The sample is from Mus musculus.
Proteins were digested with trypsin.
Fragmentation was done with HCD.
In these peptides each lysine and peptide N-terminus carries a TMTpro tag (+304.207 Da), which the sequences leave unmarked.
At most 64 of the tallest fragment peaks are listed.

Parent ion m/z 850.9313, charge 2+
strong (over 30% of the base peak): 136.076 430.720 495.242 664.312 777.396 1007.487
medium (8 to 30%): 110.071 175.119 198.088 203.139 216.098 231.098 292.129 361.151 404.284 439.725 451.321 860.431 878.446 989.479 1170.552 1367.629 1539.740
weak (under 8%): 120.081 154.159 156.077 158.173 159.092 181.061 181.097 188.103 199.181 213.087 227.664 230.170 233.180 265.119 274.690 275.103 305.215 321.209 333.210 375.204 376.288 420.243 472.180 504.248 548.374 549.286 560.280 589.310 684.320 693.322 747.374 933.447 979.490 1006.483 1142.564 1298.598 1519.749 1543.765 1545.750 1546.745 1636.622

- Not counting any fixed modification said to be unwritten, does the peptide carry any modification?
  No modifications to list.

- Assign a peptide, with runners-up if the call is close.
  DEDITEYQSILA (prob. 99%)

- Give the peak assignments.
  136.076 imm. Y, 188.103 int(QS-CO), 198.088 int(QS-H2O), 203.139 y2, 213.087 int(TE-H2O), 216.098 int(QS), 231.098 int(TE), 292.129 int(YQ), 305.215 whole tag, 420.243 b1, 549.286 b2, 664.312 b3, 777.396 b4, 860.431 b5-H2O, 878.446 b5, 979.490 a6, 989.479 b6-H2O, 1007.487 b6, 1170.552 b7, 1298.598 b8, 1367.629 b9-H2O

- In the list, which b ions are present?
  b1, b2, b3, b4, b5, b6, b7 and b8.